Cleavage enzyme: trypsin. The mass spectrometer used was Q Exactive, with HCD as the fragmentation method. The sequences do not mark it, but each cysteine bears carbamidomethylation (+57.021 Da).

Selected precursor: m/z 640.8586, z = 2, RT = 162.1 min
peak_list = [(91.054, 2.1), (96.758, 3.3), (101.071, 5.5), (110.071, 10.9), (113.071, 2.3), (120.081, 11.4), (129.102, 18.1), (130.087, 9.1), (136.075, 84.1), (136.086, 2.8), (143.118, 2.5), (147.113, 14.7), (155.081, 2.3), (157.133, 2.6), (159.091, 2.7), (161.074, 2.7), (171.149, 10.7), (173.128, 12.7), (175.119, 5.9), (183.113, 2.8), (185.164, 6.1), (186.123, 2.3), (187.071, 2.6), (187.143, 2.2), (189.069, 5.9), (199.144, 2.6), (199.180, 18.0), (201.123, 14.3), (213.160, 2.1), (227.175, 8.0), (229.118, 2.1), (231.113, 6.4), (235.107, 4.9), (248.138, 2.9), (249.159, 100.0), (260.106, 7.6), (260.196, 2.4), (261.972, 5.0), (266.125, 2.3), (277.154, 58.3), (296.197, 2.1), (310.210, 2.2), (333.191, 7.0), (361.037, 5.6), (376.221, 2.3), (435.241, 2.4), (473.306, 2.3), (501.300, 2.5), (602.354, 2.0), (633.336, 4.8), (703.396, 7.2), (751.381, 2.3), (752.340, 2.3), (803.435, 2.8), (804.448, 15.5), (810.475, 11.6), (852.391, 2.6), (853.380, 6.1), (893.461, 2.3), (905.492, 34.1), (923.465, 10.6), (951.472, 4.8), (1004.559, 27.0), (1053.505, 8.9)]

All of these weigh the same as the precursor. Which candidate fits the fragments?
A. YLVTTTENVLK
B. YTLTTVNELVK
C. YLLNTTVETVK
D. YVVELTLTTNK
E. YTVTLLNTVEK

Option A. b and y ions with a match: 10 for A, 2 for B, 3 for C, 1 for D and 2 for E.

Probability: 99%
Assignments: y1-H2O at 129.102, y1-NH3 at 130.087, immonium Y at 136.075, y1 at 147.113, int VT-CO at 173.128, int VT-H2O at 183.113, int LV-CO at 185.164, int VT at 201.123, int LV at 213.160, a2 at 249.159, y2 at 260.196, b2 at 277.154, b3 at 376.221, y4 at 473.306, y5 at 602.354, y6 at 703.396, y7 at 804.448, y8 at 905.492, y9 at 1004.559